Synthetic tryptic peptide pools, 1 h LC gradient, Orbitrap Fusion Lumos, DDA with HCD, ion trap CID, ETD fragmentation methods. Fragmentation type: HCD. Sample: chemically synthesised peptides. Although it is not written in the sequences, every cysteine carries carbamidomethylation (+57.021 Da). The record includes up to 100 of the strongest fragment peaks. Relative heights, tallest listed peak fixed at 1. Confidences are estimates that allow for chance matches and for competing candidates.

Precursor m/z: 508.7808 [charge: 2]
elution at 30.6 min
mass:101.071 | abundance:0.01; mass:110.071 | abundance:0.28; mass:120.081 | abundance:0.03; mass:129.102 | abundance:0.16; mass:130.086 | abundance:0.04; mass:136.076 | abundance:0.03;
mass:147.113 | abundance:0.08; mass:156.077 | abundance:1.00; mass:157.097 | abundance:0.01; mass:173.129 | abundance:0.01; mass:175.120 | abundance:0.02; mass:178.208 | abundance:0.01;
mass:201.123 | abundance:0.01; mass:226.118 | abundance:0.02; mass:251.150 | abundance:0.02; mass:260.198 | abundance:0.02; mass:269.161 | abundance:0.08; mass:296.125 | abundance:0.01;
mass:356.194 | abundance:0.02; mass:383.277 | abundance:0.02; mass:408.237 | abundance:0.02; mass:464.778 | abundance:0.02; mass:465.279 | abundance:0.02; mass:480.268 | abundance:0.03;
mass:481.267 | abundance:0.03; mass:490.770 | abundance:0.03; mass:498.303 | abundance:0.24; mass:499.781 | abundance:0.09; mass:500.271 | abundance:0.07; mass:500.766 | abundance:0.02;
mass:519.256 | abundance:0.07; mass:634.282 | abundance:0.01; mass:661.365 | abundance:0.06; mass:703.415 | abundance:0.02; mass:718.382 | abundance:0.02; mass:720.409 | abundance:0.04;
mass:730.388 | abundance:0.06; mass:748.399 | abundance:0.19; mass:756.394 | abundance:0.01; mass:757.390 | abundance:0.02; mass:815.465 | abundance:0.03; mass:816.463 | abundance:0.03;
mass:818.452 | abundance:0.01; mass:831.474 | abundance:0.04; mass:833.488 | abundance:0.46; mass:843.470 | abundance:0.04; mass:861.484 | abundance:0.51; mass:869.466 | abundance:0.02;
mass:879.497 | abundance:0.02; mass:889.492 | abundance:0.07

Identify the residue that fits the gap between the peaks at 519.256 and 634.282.
Between the peaks lies a gap of 115.026, matching aspartate (D), for which the residue mass is 115.027.

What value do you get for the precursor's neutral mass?
The value is 1015.547 Da, the product of (m/z − 1.00728) and 2.

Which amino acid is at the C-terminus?
Histidine (H)

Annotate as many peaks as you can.
156.077 = y1 | 269.161 = y2 | 356.194 = y3 | 519.256 = y4 | 634.282 = y5 | 383.277 = b3 | 498.303 = b4 | 661.365 = b5 | 748.399 = b6 | 861.484 = b7 | 251.150 = y2-H2O | 730.388 = b6-H2O | 843.470 = b7-H2O | 720.409 = a6 | 833.488 = a7 | 500.271 = precursor-NH3 2+ | 173.129 = internal SL-CO | 201.123 = internal SL | 110.071 = imm. H | 136.076 = imm. Y | 500.766 = precursor-NH3 2+ isotope

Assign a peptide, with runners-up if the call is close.
RLLDYSLH, probability 0.99